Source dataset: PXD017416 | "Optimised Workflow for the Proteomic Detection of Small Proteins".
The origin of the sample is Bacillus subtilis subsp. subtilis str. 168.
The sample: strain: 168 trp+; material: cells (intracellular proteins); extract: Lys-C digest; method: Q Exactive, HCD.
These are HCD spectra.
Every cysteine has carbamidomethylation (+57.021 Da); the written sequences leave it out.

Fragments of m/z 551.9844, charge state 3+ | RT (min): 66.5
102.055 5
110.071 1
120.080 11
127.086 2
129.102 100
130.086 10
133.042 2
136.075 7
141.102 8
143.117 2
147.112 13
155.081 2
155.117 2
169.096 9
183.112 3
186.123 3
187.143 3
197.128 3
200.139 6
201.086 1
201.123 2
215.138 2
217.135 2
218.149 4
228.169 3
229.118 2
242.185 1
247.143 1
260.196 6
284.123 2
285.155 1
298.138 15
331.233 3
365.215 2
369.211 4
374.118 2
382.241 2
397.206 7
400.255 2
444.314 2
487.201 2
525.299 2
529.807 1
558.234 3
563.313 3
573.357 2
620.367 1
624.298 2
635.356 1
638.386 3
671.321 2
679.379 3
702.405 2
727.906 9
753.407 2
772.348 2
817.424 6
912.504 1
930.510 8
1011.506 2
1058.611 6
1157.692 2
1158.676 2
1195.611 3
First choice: AKPAEVKIDEELALK (99%)
Molecular formula: C74H128N18O24; Theoretical neutral mass: 1652.9349 Da; Error: -2.1 ppm; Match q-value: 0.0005; Observed mass: 1652.931 Da
Identified fragments:
  102.055 Imm-E
  129.102 y1-H2O
  130.086 y1-NH3
  147.112 y1
  183.112 b2-NH3
  200.139 b2
  242.185 y2-H2O
  260.196 y2
  298.138 internal PAE
  331.233 y3
  374.118 internal DEE
  397.206 internal PAEV
  444.314 y4
  487.201 internal IDEE
  525.299 internal PAEVK
  529.807 y9(2+)
  573.357 y5
  638.386 internal PAEVKI
  679.379 y12(2+)
  702.405 y6
  727.906 y13(2+)
  817.424 y7
  912.504 y8-H2O
  930.510 y8
  1058.611 y9